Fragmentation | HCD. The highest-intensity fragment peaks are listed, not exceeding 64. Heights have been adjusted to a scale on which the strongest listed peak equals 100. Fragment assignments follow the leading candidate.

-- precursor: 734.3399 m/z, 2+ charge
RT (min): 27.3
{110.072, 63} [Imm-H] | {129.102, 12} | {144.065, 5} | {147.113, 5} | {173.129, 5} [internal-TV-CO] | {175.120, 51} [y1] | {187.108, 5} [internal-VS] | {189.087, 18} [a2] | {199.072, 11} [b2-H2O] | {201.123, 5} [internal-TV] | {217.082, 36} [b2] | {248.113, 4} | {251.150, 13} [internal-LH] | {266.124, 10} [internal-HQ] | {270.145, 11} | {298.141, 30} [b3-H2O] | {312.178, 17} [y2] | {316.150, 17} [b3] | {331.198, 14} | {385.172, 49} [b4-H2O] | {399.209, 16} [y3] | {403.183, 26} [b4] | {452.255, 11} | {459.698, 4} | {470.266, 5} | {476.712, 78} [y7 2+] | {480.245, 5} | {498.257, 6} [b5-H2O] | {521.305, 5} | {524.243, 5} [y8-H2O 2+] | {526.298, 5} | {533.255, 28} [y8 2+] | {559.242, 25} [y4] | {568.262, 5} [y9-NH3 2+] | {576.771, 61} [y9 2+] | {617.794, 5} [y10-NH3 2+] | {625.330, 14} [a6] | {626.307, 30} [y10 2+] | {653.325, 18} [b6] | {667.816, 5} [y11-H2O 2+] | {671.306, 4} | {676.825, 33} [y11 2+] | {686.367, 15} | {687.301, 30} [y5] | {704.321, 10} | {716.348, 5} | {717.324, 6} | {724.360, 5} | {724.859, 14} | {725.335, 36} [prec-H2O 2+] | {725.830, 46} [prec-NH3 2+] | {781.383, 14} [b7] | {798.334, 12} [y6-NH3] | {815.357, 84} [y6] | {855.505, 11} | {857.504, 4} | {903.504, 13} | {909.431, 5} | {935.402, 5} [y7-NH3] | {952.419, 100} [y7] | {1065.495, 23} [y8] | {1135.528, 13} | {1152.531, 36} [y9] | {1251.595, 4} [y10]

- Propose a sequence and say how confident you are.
  DTVSLHQQC(+57.02)SHR (secure, 99%)

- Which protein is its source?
  Ankyrin repeat and KH domain-containing protein 1 (ANKHD1, Q8IWZ3), residues 865 to 876.

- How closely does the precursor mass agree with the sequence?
  Against the calculated m/z of 734.3415, the error is -2.2 ppm.

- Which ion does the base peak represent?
  The peak at m/z 952.419 comes from y7, that is, the last 7 residues (HQQCSHR), charge 1+.